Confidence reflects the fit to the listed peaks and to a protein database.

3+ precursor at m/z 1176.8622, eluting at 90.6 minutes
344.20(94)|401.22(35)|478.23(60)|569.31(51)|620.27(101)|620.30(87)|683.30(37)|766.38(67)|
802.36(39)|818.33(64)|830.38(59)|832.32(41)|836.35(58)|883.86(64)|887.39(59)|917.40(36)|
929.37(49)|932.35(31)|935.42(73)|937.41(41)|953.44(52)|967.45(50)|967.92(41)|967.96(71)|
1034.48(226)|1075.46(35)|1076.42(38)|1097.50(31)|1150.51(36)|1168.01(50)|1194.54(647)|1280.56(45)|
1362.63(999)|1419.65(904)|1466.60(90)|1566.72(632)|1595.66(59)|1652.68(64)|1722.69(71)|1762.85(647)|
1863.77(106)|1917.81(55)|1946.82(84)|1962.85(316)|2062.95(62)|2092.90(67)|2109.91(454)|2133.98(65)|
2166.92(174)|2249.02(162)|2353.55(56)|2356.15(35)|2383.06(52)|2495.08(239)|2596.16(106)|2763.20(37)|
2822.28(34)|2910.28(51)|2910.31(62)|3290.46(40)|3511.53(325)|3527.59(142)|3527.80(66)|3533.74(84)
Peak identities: 478.23 y4+, 620.30 y6+ +AA, 953.44 y9+ +DAF, 1097.50 y11+ +GS, 1194.54 y12+ +P, 1362.63 y14+ +PA, 1419.65 y15+ +G, 1566.72 y16+ +F, 1762.85 y18+ +PV, 967.45 y20++ +GN, 2062.95 y21+ +E, 2133.98 y22+ +A, 2249.02 y23+ +D, 2495.08 y25+ +DM, 2822.28 y28+ +EVV, 620.27 b6+, 836.35 b8+ +SE, 935.42 b9+ +V, 1034.48 b10+ +V, 1280.56 b12+ +DM, 1466.60 b14+ +DA, 1595.66 b15+ +E, 1652.68 b16+ +G, 1863.77 b18+ +NP, 1962.85 b19+ +V, 2109.91 b20+ +F, 2166.92 b21+ +G, 818.33 b8-H2O+, 917.40 b9-H2O+, 2092.90 b20-NH3+, 344.20 internal-PVF, 401.22 internal-PVFG, 569.31 internal-PVFGPA
Candidates, best first:
1) TTGC(cam)SLSEVVDMDAEGNPVFGPAPGSDAFAAAMEK, high, 99%
Modifications: carbamidomethylation on C4
Elemental formula: C149H230N38O55S3
Theoretical neutral mass: 3527.5531 Da
Explained intensity: 77%
Backbone bonds with an ion: 20 of 34
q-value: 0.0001
Protein match: Apolipoprotein Bb, tandem duplicate 1 (APOB, A0A674EIG2)
Position in protein: 95-129
Order not fixed by the main ion series: T1-L6, D11-M12, P22-A23, G25-S26, D27-F29, A32-K35

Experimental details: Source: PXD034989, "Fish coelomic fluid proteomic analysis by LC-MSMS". enzyme=trypsin. Acquisition instrument: timsTOF Pro.